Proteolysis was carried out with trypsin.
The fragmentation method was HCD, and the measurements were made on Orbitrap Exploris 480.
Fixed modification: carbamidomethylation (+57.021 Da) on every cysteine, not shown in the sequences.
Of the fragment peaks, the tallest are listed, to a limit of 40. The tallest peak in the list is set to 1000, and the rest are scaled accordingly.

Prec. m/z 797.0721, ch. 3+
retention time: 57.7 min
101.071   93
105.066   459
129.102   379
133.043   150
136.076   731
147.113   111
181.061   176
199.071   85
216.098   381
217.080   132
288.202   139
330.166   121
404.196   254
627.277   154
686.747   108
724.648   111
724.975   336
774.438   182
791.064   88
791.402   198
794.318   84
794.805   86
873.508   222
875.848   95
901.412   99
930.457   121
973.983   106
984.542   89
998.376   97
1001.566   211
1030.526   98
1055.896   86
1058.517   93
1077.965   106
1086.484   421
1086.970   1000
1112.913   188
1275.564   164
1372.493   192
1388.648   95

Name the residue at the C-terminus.
K, that is, lysine.

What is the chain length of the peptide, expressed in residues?
Residues: 20.

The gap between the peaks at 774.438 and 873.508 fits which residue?
Gap of 99.070 observed, consistent with residue mass 99.068 for valine (V).

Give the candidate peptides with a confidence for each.
TDLLSREDQGCIQVEKLQEK
Match probability: 99%

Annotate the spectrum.
147.113: y1 | 774.438: y6 | 873.508: y7 | 1001.566: y8 | 973.983: y16(2+) | 1030.526: y17(2+) | 217.080: b2 | 330.166: b3 | 930.457: b8 | 1058.517: b9 | 1275.564: b11 | 1388.648: b12 | 129.102: y1-H2O | 984.542: y8-NH3 | 199.071: b2-H2O | 791.064: parent-H2O(3+) | 791.402: parent-NH3(3+) | 101.071: immonium Q | 133.043: immonium C(cam)

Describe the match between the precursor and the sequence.
theoretical_mz=797.0724; error=-0.4 ppm.

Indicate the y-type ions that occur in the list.
y1, y6, y7, y8, y16 and y17.

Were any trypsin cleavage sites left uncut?
Uncut after R6 and K16; total 2.